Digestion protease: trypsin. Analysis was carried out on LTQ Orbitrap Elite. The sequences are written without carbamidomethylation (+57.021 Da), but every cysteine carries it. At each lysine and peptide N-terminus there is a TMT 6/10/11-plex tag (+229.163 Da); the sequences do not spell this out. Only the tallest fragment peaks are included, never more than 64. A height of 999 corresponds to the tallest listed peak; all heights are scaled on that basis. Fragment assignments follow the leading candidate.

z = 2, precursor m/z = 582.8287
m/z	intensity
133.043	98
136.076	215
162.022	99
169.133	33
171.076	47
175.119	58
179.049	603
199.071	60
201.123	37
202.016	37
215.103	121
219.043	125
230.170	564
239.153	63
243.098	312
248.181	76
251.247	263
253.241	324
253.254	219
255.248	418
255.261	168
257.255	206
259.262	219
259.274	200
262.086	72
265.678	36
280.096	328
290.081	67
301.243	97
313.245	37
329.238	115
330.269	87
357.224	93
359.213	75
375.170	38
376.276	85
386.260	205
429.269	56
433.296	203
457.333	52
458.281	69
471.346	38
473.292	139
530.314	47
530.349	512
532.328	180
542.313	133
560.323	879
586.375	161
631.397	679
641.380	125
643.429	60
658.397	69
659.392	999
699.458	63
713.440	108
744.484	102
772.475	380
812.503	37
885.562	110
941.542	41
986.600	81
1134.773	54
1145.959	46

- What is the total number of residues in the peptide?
  9 amino acid residues.

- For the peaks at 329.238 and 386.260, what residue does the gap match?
  The match is glycine (G): gap 57.022, residue mass 57.021.

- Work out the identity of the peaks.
  Imm-C(cam) 133.043
y1 179.049
tag ion 230.170
y2-H2O 262.086
y2 280.096
a1 301.243
b1 329.238
y3-H2O 375.170
b2 386.260
b3 473.292
a4 532.328
b4-H2O 542.313
b4 560.323
a5 631.397
b5-H2O 641.380
b5 659.392
a6 744.484
b6 772.475
b7 885.562
b8 986.600

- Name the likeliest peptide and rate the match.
  VGSSVIITC [secure]

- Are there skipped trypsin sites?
  No site was missed.

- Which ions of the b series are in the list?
  b1, b2, b3, b4, b5, b6, b7 and b8.

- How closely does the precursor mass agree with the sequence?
  The mass error is +0.5 ppm, as the calculated m/z is 582.8284.